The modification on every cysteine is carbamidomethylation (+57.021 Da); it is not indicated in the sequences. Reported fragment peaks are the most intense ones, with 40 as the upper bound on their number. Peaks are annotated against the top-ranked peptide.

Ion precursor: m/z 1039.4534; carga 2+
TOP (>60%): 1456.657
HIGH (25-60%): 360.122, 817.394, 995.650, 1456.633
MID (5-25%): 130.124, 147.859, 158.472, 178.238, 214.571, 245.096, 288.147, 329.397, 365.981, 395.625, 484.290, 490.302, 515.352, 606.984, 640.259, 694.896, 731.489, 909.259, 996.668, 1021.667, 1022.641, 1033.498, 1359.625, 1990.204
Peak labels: 490.302 y4 | 817.394 y7 | 1033.498 y9 | 1359.625 y12 | 1456.657 y13 | 640.259 internal PPNDTD
Potential peptides:
- VYPM[Oxidation]DPPNDTDPDDTITR	0.90
Mods: oxidation on M4 | Monoisotopic mass: 2076.8946 Da | Protein: Tropomodulin-1 isoform X1 (LOC113500422, A0A7E5W8N8) | Neutral mass: 2076.892 Da | Stretches of unproven order: V1-D5, P7-D9, T10-D11, P12-D14, T15-R18

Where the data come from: Species listed for the study: Spodoptera frugiperda and Trichoplusia ni. The sample: strain: High Five; material: cells; extract: tryptic peptides, high pH reversed-phase prefractionated; method: MaxQuant Andromeda peak list, HCD FTMS. Cleavage enzyme: trypsin. Where isotope peaks gave a fragment's charge, it was converted to its singly charged m/z.